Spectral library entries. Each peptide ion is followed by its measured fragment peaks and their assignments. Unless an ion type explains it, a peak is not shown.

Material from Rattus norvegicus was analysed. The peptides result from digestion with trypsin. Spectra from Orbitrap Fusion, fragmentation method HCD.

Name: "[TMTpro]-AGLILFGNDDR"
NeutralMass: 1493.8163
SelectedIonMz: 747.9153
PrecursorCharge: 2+
mz: [120.081, 158.092, 175.119, 273.119, 284.197, 290.146, 305.214, 348.257, 376.252, 388.146, 405.173, 433.273, 434.167, 502.189, 518.362, 519.216, 546.357, 559.211, 576.237, 631.446, 659.441, 706.279, 723.305, 739.404, 772.525, 819.363, 836.389, 919.594, 949.473, 1062.558, 1119.578, 1205.683]
I: [7, 9, 75, 9, 6, 100, 12, 9, 23, 5, 5, 18, 3, 8, 12, 3, 41, 5, 9, 6, 41, 5, 11, 3, 22, 3, 14, 4, 9, 3, 15, 3]
annotation: ["imm(F)", "y1-NH3", "y1", "y2-NH3", "int GLI", "y2", "tag ion", "a1", "b1", "y3-NH3", "y3", "b2", "int FGND", "y4-NH3", "a3", "y4", "b3", "y5-NH3", "y5", "a4", "b4", "y6-NH3", "y6", "parent-NH3^2+", "b5", "y7-NH3", "y7", "b6", "y8", "y9", "y10", "b9"]
P(correct): 99%

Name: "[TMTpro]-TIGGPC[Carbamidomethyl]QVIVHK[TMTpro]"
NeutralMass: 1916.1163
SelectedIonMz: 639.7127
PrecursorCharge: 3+
mz: [230.096, 237.135, 258.091, 294.693, 305.215, 344.228, 386.150, 400.770, 406.263, 443.171, 451.320, 485.218, 501.336, 519.347, 570.369, 576.368, 588.379, 633.390, 687.448, 800.532, 862.479, 890.473, 899.599, 990.537, 1018.532, 1089.606, 1117.600, 1230.684, 1329.753]
I: [4, 6, 6, 53, 17, 11, 18, 4, 20, 5, 71, 4, 4, 24, 3, 30, 68, 100, 37, 17, 5, 16, 4, 3, 23, 3, 13, 7, 3]
annotation: ["int PC[Carbamidomethyl]-CO", "int VH", "int PC[Carbamidomethyl]", "y2^2+", "tag ion", "y3^2+", "int PC[Carbamidomethyl]Q", "y4^2+", "b1", "int GPC[Carbamidomethyl]Q", "y1", "int PC[Carbamidomethyl]QV", "b2-H2O", "b2", "y2-H2O", "b3", "y2", "b4", "y3", "y4", "a6", "b6", "y5", "a7", "b7", "a8", "b8", "b9", "b10"]
P(correct): 99%